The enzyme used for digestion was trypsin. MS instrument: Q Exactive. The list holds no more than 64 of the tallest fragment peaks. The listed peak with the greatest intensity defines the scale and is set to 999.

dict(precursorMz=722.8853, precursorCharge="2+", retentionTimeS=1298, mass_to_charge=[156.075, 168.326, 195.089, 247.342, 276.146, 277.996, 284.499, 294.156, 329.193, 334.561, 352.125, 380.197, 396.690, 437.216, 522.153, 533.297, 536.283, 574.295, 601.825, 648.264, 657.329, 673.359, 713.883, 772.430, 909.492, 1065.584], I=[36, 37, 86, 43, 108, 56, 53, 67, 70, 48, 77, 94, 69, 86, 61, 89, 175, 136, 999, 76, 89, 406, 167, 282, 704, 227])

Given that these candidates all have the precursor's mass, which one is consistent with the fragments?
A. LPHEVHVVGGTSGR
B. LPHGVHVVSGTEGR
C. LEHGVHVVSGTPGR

Answer: C

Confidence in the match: 99%
Explained peaks: 329.19: y3+ | 574.30: y6+ | 673.36: y7+ | 772.43: y8+ | 909.49: y9+ | 1065.58: y11+ | 533.30: y11++ | 601.83: y12++ | 380.20: b3+ | 437.22: b4+ | 536.28: b5+ | 713.88: precursor-H2O++ | 195.09: internal HG | 294.16: internal HGV